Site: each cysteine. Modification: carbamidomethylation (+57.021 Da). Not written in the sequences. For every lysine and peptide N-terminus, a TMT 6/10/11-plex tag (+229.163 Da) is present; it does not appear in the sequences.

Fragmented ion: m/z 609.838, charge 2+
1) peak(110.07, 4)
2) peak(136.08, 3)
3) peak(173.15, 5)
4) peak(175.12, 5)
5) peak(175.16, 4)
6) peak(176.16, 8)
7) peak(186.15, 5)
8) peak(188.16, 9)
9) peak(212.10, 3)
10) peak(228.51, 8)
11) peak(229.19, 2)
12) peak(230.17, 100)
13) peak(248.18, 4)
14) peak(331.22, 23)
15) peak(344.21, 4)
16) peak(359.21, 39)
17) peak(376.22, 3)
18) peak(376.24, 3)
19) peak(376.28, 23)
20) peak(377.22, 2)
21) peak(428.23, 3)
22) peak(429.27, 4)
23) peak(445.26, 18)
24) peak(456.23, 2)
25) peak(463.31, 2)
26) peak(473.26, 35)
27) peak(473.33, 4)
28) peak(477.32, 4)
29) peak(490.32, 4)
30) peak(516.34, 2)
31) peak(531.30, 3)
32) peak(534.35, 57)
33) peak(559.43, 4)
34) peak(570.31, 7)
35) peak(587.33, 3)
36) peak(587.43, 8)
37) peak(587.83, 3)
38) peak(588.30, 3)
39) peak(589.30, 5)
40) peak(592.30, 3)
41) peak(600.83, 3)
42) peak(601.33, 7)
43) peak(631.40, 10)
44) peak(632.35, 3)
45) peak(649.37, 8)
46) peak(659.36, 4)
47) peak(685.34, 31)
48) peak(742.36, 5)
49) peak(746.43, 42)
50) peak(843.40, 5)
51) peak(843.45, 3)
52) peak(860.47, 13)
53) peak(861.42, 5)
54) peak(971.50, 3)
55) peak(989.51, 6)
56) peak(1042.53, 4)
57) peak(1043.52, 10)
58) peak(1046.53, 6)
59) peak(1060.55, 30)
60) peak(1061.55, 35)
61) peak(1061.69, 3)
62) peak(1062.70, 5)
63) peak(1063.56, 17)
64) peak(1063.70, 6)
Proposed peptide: ENPDGTK
Reliability: 99%
Elemental formula: C46[13C]8H89N11[15N]2O18; Calculated monoisotopic mass: 1217.6658 Da; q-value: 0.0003; Source protein: Amidophosphoribosyltransferase (ADE4, P04046); Residues: 200-206; Species: Saccharomyces cerevisiae; Observed mass: 1217.661 Da
Interpreted peaks:
1) peak(110.07, 4) "unknown"
2) peak(136.08, 3) "unknown"
3) peak(173.15, 5) "unknown"
4) peak(175.12, 5) "unknown"
5) peak(175.16, 4) "unknown"
6) peak(176.16, 8) "unknown"
7) peak(186.15, 5) "unknown"
8) peak(188.16, 9) "unknown"
9) peak(212.10, 3) "internal NP"
10) peak(228.51, 8) "unknown"
11) peak(229.19, 2) "unknown"
12) peak(230.17, 100) "tag ion"
13) peak(248.18, 4) "unknown"
14) peak(331.22, 23) "a1+"
15) peak(344.21, 4) "unknown"
16) peak(359.21, 39) "b1+"
17) peak(376.22, 3) "unknown"
18) peak(376.24, 3) "unknown"
19) peak(376.28, 23) "y1+"
20) peak(377.22, 2) "unknown"
21) peak(428.23, 3) "unknown"
22) peak(429.27, 4) "unknown"
23) peak(445.26, 18) "a2+"
24) peak(456.23, 2) "b2-NH3+"
25) peak(463.31, 2) "unknown"
26) peak(473.26, 35) "b2+"
27) peak(473.33, 4) "unknown"
28) peak(477.32, 4) "y2+"
29) peak(490.32, 4) "unknown"
30) peak(516.34, 2) "y3-H2O+"
31) peak(531.30, 3) "unknown"
32) peak(534.35, 57) "y3+"
33) peak(559.43, 4) "unknown"
34) peak(570.31, 7) "b3+"
35) peak(587.33, 3) "unknown"
36) peak(587.43, 8) "unknown"
37) peak(587.83, 3) "unknown"
38) peak(588.30, 3) "unknown"
39) peak(589.30, 5) "unknown"
40) peak(592.30, 3) "unknown"
41) peak(600.83, 3) "prec-H2O++"
42) peak(601.33, 7) "prec-NH3++"
43) peak(631.40, 10) "unknown"
44) peak(632.35, 3) "y4-NH3+"
45) peak(649.37, 8) "y4+"
46) peak(659.36, 4) "unknown"
47) peak(685.34, 31) "b4+"
48) peak(742.36, 5) "b5+"
49) peak(746.43, 42) "y5+"
50) peak(843.40, 5) "unknown"
51) peak(843.45, 3) "y6-NH3+"
52) peak(860.47, 13) "y6+"
53) peak(861.42, 5) "unknown"
54) peak(971.50, 3) "unknown"
55) peak(989.51, 6) "unknown"
56) peak(1042.53, 4) "unknown"
57) peak(1043.52, 10) "unknown"
58) peak(1046.53, 6) "unknown"
59) peak(1060.55, 30) "unknown"
60) peak(1061.55, 35) "unknown"
61) peak(1061.69, 3) "unknown"
62) peak(1062.70, 5) "unknown"
63) peak(1063.56, 17) "unknown"
64) peak(1063.70, 6) "unknown"

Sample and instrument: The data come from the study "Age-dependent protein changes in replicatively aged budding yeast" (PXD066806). The sample was prepared from Saccharomyces cerevisiae. Nuclei isolated with a kit, bead-beaten in urea buffer, reduced, alkylated, methanol/chloroform precipitated, trypsin digested, C18 desalted, TMT labelled and pooled; nano C18 LC, 2 h gradient, Q Exactive HF-X, HCD MS2. Enzymatic digestion was performed using trypsin.